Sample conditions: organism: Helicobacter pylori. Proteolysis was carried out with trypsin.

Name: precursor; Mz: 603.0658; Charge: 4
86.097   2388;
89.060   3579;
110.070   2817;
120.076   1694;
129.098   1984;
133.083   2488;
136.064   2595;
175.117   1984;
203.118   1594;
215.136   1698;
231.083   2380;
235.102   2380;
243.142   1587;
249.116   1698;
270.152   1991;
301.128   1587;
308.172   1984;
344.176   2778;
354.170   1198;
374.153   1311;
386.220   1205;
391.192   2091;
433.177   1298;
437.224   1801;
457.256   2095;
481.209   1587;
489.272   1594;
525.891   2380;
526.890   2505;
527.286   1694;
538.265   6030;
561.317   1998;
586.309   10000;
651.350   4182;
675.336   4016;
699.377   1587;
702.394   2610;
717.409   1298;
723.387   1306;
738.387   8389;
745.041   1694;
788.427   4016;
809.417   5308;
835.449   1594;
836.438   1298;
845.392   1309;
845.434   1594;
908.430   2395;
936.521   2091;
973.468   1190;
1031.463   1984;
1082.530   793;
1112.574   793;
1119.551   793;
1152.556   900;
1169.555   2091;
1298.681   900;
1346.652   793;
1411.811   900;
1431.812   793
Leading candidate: (cam)-GKTELIHYIKSC(cam)LASLFTDR (0.60) or GK(cam)TELIHYIKSC(cam)LASLFTDR (0.10)
Observed mass: 2408.234 Da
Fragment matches, assuming the first: 86.097 -> immonium L/I | 110.070 -> immonium H | 175.117 -> y1 | 243.142 -> b2 | 301.128 -> internal-HY | 344.176 -> internal-TEL | 374.153 -> y3-NH3 | 391.192 -> y3 | 457.256 -> internal-TELI | 538.265 -> y4 | 586.309 -> b5 | 651.350 -> y5 | 699.377 -> b6 | 738.387 -> y6 | 809.417 -> y7 | 836.438 -> b7 | 936.521 -> b16++ | 1082.530 -> y9 | 1112.574 -> b9 | 1152.556 -> y10-NH3 | 1169.555 -> y10